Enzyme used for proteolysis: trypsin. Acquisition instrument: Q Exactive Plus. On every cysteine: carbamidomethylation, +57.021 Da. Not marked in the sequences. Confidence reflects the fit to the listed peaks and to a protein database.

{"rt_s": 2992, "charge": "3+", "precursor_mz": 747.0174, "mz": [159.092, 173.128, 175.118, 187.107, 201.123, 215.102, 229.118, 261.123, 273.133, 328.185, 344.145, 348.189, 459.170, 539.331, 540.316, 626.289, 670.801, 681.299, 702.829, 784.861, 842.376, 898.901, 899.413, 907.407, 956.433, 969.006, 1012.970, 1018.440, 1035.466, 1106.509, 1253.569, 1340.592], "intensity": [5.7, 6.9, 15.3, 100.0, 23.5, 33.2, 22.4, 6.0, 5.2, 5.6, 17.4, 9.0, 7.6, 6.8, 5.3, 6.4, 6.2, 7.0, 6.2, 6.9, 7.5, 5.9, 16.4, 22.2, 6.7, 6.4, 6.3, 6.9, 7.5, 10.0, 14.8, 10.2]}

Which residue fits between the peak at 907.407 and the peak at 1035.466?
Measured gap 128.059 versus residue mass 128.059: a match to glutamine (Q).

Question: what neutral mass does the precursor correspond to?
2238.030 Da. Working: subtract the proton mass 1.00728 from the m/z, then multiply by 3.

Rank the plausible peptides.
DVLDLDDLSFAQGSHFMSNK
Est. probability: 99%

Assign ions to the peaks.
int LS-CO at 173.128 | a2 at 187.107 | int LS at 201.123 | b2 at 215.102 | int LD at 229.118 | b3 at 328.185 | int DLD at 344.145 | y3 at 348.189 | int DLDD at 459.170 | y5 at 626.289 | y12 2+ at 670.801 | y14 2+ at 784.861 | y15 2+ at 842.376 | y16 2+ at 898.901 | y8 at 907.407 | y17 2+ at 956.433 | y18 2+ at 1012.970 | y9-NH3 at 1018.440 | y9 at 1035.466 | y10 at 1106.509 | y11 at 1253.569 | y12 at 1340.592

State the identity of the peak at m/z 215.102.
m/z 215.102 corresponds to b2, i.e. the first 2 residues (DV), charge 1+.

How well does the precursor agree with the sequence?
Computed m/z 747.0160, giving +1.8 ppm error.

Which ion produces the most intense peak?
m/z 187.107 is identified as a2, representing the first 2 residues (DV), charge 1+, minus CO.